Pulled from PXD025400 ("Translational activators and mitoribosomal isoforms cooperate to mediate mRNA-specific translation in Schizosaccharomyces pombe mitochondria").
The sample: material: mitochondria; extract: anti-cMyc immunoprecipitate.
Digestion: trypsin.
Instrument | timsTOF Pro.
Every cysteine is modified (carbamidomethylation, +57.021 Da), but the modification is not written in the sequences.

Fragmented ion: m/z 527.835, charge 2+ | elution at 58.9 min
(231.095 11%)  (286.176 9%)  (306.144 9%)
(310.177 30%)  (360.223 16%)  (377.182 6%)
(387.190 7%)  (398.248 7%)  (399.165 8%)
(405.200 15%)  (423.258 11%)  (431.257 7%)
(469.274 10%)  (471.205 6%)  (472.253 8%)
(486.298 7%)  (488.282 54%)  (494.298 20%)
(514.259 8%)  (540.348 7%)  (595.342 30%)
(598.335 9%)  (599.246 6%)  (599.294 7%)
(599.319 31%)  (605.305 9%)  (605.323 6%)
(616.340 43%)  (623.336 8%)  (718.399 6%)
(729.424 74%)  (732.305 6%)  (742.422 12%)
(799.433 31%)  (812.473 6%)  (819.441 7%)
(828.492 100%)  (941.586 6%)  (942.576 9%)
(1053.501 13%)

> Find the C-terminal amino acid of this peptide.
Lysine, symbol K.

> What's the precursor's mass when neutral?
That works out to 1053.655 Da: (m/z − 1.00728) × 2.

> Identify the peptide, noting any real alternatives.
  IIVLQGAVGGK 99%

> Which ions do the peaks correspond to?
360.223 y4, 431.257 y5, 488.282 y6, 599.319 y7-NH3, 616.340 y7, 729.424 y8, 828.492 y9